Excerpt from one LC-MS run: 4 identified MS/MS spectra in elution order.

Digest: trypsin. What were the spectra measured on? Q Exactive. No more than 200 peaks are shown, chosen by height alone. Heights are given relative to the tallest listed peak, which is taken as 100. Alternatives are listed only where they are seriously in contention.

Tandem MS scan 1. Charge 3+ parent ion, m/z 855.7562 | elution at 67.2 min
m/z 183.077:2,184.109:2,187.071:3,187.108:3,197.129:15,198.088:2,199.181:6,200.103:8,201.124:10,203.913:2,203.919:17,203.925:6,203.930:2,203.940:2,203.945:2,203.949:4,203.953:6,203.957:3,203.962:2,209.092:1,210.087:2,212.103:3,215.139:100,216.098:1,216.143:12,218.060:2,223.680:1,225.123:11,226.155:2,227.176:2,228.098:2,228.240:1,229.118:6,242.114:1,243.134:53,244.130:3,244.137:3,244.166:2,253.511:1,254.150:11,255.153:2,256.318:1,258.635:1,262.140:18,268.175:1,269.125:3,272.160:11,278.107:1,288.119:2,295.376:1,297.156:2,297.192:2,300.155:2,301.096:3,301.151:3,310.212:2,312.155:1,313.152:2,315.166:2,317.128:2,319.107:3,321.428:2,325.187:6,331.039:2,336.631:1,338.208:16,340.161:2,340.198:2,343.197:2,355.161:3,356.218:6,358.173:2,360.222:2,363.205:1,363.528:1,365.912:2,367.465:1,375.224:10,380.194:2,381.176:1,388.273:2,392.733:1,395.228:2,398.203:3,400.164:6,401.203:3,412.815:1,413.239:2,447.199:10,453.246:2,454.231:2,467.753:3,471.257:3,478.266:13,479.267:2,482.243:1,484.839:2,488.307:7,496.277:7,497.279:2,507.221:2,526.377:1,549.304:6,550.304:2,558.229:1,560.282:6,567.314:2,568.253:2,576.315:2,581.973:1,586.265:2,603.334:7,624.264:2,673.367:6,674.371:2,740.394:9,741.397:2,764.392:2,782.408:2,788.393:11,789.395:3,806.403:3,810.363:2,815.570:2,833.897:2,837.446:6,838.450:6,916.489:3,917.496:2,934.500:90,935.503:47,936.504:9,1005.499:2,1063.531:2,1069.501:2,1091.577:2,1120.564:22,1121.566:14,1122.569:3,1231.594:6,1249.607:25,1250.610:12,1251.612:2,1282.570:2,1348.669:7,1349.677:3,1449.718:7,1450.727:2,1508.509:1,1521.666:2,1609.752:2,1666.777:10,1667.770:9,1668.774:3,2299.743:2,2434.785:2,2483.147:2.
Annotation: y2 +DK 262.14, y3 +I 375.22, y4 +I 488.31, y5 +D 603.33, y6 +H 740.39, y7 +P 837.45, y8 +P 934.50, y8²⁺ 467.75, y10 +GE 1120.56, y11 +E 1249.61, y12 +V 1348.67, y13 +T 1449.72, y14 +C(cam) 1609.75, y15 +G 1666.78, y15²⁺ 833.90, b2 +EI 243.13, b3 +L 356.22, b4 +G 413.24, y2-H2O 244.13, y8-H2O 916.49, y11-H2O 1231.59, b2-H2O 225.12, b3-H2O 338.21, b4-H2O 395.23, b5-H2O 496.28, b6-H2O 567.31, b8-H2O 782.41, a2 215.14, internal EG 187.07, internal SV 187.11, internal QS-H2O 198.09, internal IL-CO 199.18, internal AQ 200.10, internal TV 201.12, internal QS 216.10, internal GC(cam) 218.06, internal IL 227.18, internal VE 229.12, internal LGT-H2O 254.15, internal LGT 272.16, internal QSV-H2O 297.16, internal GC(cam)T-H2O 301.10, internal TAQ 301.15, internal QSV 315.17, internal VGC(cam) 317.13, internal GC(cam)T 319.11, internal LGTA 343.20, internal GTAQ 358.17, internal GEPP 381.18, internal PPHD 447.20, internal PPHDI 560.28, internal PHDII 576.32, internal PPHDII 673.37, a2 M+1 216.14, b2 M+1 244.14, internal LGT-H2O M+1 255.15, b5-H2O M+1 497.28, internal PPHDII M+1 674.37, y6 M+1 741.40, y7 M+1 838.45, y8-H2O M+1 917.50, y8 M+1 935.50, y8 M+2 936.50, y10 M+1 1121.57, y10 M+2 1122.57, y11 M+1 1250.61, y11 M+2 1251.61, y12 M+1 1349.68, y13 M+1 1450.73, y15 M+1 1667.77, y15 M+2 1668.77
Peptide matches: {"EILGTAQSVGC(cam)TVEGEPPHDIIDK": "99%"}
Observed mass: 2564.247 Da

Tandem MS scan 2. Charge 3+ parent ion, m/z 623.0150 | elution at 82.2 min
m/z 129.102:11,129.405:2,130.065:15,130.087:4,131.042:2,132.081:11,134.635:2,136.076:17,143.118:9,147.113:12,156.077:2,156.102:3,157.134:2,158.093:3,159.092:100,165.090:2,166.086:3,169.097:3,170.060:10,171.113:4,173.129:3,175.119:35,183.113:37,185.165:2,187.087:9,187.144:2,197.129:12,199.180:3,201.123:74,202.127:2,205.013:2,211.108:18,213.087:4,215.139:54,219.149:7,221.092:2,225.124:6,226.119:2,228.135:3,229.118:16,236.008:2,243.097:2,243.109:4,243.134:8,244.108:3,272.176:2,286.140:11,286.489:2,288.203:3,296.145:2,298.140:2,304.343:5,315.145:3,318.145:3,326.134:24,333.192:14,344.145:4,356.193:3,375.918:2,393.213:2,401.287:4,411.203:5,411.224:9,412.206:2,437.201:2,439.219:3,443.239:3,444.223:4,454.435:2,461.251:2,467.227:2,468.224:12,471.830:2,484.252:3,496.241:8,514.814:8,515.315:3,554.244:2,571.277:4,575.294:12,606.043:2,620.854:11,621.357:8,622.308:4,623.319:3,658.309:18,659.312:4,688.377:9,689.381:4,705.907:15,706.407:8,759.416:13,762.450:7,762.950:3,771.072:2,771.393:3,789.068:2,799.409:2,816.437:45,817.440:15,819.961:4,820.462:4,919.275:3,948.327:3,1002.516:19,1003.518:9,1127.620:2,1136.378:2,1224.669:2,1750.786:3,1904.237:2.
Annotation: y1 +R 175.12, y2 +L 288.20, y3 +I 401.29, y9²⁺ 514.81, y11²⁺ +PD 620.85, y13²⁺ +GI 705.91, y14²⁺ +I 762.45, y15²⁺ +D 819.96, b2 +EV 229.12, b3 +D 344.15, y1-NH3 158.09, b2-H2O 211.11, b3-H2O 326.13, b4-H2O 439.22, b5-H2O 496.24, a2 201.12, internal DIG 286.14, a2 M+1 202.13, y9²⁺ M+1 515.32, y11²⁺ M+1 621.36, y13²⁺ M+1 706.41, y14²⁺ M+1 762.95, y15²⁺ M+1 820.46
Peptide matches: {"EVDIGIPDATGRLEILR": "99%"}
Observed mass: 1866.023 Da
Probably co-isolated: ELWGALNQWK, 2+, precursor 622.83. Ions: y1 147.11, b2 243.13, y2 333.19, y3 461.25, y4 575.29, y5 688.38, y6 759.42, y7 816.44, y8 1002.52

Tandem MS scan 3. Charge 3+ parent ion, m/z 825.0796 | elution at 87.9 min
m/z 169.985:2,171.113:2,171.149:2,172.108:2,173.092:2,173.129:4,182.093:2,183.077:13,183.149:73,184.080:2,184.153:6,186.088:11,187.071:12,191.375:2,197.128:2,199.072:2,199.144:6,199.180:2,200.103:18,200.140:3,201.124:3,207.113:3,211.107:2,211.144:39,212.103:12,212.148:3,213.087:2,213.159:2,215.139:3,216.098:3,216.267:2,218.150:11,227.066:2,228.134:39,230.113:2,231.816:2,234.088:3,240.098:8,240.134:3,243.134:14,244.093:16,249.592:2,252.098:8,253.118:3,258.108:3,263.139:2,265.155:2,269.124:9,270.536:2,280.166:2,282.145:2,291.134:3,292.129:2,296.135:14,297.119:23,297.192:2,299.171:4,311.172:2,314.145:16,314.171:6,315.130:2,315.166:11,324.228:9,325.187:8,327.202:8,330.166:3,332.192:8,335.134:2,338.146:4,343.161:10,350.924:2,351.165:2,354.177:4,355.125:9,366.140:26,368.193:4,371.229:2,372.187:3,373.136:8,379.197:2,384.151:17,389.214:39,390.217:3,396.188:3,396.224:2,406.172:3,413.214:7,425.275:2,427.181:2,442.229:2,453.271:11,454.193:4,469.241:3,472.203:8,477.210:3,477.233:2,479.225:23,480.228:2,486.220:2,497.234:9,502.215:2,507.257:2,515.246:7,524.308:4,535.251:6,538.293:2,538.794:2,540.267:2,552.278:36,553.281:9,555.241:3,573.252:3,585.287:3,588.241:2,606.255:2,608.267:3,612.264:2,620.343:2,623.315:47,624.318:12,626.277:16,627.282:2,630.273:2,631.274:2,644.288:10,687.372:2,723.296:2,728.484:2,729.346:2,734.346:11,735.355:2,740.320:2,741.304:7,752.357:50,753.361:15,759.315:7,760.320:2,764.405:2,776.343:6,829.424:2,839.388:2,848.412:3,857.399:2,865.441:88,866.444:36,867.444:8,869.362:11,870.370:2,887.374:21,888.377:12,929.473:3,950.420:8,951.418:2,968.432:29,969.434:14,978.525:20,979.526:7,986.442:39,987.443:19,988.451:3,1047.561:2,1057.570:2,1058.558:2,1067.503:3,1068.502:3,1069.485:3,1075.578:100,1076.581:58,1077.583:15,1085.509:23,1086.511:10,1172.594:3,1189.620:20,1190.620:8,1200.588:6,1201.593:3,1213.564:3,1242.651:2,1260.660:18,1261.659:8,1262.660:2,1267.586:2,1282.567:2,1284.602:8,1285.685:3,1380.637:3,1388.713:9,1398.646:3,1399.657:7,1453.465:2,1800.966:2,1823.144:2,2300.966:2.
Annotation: y2 +AK 218.15, y3 +N 332.19, y4 +G 389.21, y5 +Y 552.28, y6 +A 623.32, y7 +E 752.36, y8 +L 865.44, y9 +I 978.53, y10 +P 1075.58, y10²⁺ 538.29, y11 +N 1189.62, y12 +A 1260.66, y13 +Q 1388.71, y23²⁺ 1172.59, b2 +EG 187.07, b3 +A 258.11, b4 +G 315.13, b6 +SL 515.25, b7 +E 644.29, b8 +D 759.32, b9 +Q 887.37, b10 +V 986.44, b11 +V 1085.51, b12 +Q 1213.56, b13 +A 1284.60, b14 +N 1398.65, y2-H2O 200.14, y2-NH3 201.12, y3-NH3 315.17, y4-NH3 372.19, y5-NH3 535.25, y7-H2O 734.35, y8-NH3 848.41, y10-H2O 1057.57, y10-NH3 1058.56, y12-H2O 1242.65, b3-H2O 240.10, b4-H2O 297.12, b5-H2O 384.15, b6-H2O 497.23, b7-H2O 626.28, b8-H2O 741.30, b9-H2O 869.36, b10-H2O 968.43, b11-H2O 1067.50, b13-NH3 1267.59, b14-H2O 1380.64, a3 230.11, internal VV-CO 171.15, internal QA-CO 172.11, internal PI-CO 183.15, internal AN 186.09, internal VV 199.14, internal QA 200.10, internal PI 211.14, internal NP 212.10, internal LE-CO 215.14, internal AGS 216.10, internal QV 228.13, internal LE 243.13, internal DQ 244.09, internal AYG 292.13, internal VQA 299.17, internal QAN 314.15, internal LEA 314.17, internal PIL 324.23, internal NPI 325.19, internal QVV 327.20, internal SLE 330.17, internal YGN 335.13, internal DQV 343.16, internal EDQ-H2O 355.13, internal EDQ 373.14, internal ANPI 396.22, internal AYGN 406.17, internal VQAN 413.21, internal DQVV 442.23, internal PILE 453.27, internal EDQV 472.20, internal LEAY 477.23, internal LEDQ 486.22, internal PILEA 524.31, internal PILEAY 687.37, internal PI-CO M+1 184.15, internal PI M+1 212.15, y4 M+1 390.22, y10²⁺ M+1 538.79, y5 M+1 553.28, y6 M+1 624.32, b7-H2O M+1 627.28, y7-H2O M+1 735.36, y7 M+1 753.36, b8 M+1 760.32, y8 M+1 866.44, y8 M+2 867.44, b9-H2O M+1 870.37, b9 M+1 888.38, b10-H2O M+1 969.43, y9 M+1 979.53, b10 M+1 987.44, b10 M+2 988.45, b11-H2O M+1 1068.50, y10 M+1 1076.58, y10 M+2 1077.58, b11 M+1 1086.51, y11 M+1 1190.62, y12 M+1 1261.66, y12 M+2 1262.66
Peptide matches: {"EGAGSLEDQVVQANPILEAYGNAK": "99%"}
Observed mass: 2472.217 Da

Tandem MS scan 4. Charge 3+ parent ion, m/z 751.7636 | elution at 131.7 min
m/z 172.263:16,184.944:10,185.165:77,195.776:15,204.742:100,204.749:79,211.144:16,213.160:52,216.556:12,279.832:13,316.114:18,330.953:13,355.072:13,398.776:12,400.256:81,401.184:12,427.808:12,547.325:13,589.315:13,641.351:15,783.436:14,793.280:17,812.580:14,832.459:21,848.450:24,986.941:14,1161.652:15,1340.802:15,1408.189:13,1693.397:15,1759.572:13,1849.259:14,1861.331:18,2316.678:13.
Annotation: y4 400.26, y5 +F 547.33, y8 +SDV 848.45, y11 +SLL 1161.65, b2 +LV 213.16, b6 641.35, a2 185.17, internal AED 316.11
Peptide matches: {"LVAEDIPLLQSLLSDVFPGVK": "90%"}
Observed mass: 2252.269 Da